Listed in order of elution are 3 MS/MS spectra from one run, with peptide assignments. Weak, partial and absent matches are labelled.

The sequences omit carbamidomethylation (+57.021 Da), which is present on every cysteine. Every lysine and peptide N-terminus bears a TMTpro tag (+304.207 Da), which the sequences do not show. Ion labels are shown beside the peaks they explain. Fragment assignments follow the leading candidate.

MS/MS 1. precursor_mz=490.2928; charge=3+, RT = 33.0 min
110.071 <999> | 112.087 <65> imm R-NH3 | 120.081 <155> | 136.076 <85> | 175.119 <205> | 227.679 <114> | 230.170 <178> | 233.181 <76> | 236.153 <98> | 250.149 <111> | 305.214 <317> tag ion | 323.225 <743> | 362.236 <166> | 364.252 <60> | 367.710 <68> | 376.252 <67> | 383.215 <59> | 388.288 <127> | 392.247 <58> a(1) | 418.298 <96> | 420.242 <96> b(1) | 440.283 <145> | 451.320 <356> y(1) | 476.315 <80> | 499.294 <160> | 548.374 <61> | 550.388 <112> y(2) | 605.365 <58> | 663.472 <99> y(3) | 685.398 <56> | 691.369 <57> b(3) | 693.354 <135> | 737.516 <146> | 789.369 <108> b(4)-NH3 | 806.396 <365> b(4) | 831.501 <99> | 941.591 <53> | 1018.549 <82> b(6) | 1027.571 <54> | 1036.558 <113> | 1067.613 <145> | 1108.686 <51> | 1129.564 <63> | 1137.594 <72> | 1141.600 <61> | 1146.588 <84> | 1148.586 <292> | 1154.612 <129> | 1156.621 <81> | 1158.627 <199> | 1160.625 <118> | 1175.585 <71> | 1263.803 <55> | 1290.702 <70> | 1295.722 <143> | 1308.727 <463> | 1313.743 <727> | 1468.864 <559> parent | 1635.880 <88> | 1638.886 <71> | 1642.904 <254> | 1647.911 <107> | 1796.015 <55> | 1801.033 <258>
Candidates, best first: {"DRDDIVK": "favoured, 80%"}

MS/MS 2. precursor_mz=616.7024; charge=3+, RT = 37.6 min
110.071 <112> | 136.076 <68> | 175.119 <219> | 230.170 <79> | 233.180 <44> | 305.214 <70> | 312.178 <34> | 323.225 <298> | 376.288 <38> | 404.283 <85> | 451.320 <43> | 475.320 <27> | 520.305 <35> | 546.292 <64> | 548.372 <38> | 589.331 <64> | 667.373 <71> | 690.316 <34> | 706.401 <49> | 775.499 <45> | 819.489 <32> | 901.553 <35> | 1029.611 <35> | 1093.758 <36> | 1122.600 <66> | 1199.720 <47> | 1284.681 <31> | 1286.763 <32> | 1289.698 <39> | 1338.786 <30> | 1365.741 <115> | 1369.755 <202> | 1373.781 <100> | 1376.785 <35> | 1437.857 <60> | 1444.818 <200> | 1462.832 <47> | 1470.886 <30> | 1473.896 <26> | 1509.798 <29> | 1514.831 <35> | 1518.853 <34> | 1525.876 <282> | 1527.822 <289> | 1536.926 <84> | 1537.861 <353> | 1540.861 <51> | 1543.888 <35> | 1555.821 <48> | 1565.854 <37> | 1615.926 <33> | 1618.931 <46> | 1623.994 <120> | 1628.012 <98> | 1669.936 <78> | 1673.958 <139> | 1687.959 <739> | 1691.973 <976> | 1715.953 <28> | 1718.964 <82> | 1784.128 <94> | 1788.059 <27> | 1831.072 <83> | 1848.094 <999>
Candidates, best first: unassigned

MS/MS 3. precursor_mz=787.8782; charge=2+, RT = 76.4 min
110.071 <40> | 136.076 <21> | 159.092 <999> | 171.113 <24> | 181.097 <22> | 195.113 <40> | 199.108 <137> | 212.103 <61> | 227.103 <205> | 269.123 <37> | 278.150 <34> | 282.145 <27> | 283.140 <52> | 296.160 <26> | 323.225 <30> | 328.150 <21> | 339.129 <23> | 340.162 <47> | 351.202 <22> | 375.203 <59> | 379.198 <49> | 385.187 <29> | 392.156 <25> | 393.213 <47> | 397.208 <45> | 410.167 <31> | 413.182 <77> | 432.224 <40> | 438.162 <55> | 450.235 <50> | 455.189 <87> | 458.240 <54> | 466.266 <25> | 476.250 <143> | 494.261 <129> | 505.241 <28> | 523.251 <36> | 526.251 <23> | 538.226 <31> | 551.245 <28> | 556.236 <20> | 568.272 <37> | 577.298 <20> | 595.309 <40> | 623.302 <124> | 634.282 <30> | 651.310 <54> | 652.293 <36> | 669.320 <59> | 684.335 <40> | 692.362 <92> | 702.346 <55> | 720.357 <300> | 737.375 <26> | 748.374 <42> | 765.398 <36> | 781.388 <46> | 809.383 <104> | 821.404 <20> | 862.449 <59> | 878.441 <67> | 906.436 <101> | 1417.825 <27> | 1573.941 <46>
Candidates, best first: no peptide assigned

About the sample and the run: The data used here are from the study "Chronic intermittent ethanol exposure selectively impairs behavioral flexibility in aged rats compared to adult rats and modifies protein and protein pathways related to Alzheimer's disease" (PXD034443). The sample under study is from Rattus norvegicus. Conditions of this sample: material: hippocampus; time: young adult (8 weeks old at start); tmt mix: ethanol gavage and water gavage rats; fraction: 18. Digestion protease: trypsin. The experiment used Q Exactive HF as its mass spectrometer.